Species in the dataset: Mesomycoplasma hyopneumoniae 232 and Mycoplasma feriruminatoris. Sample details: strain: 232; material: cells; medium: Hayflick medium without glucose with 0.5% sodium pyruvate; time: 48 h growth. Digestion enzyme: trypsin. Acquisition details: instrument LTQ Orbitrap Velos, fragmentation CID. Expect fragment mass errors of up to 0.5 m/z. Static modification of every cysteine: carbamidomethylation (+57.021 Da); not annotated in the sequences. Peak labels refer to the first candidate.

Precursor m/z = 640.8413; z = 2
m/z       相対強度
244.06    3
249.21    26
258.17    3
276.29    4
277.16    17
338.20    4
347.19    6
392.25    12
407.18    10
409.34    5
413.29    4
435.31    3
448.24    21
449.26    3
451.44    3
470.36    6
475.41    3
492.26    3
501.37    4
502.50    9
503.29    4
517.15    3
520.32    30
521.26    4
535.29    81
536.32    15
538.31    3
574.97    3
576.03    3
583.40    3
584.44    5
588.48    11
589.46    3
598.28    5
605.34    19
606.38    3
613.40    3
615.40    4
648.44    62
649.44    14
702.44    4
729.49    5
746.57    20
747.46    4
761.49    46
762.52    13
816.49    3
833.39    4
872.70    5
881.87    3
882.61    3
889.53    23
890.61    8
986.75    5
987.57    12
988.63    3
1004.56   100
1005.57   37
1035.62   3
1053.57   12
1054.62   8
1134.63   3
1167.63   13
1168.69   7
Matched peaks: {"a2": 249.21, "y2-H2O": 258.17, "y2": 276.29, "b2": 277.16, "y3": 347.19, "b3": 392.25, "y4": 448.24, "y4+i": 449.26, "a4": 492.26, "b4": 520.32, "b4+i": 521.26, "y5": 535.29, "y5+i": 536.32, "y10(2+)": 584.44, "a5": 605.34, "b5-H2O": 615.40, "y6": 648.44, "y6+i": 649.44, "b6-NH3": 729.49, "b6": 746.57, "b6+i": 747.46, "y7": 761.49, "y7+i": 762.52, "b7-NH3": 816.49, "b7": 833.39, "y8": 889.53, "y8+i": 890.61, "b9-H2O or y9-NH3": 987.57, "y9": 1004.56, "b10": 1134.63, "y10": 1167.63, "y10+i": 1168.69}
Interpretation: IYDQIISTAEK
Reliability: 99%
Other candidates: none in contention
Formula: C57H93N13O20
Precursor mass error: +1.6 ppm
Matched intensity: 76%
Bonds covered: 10 of 10
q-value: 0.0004
Species: Mesomycoplasma hyopneumoniae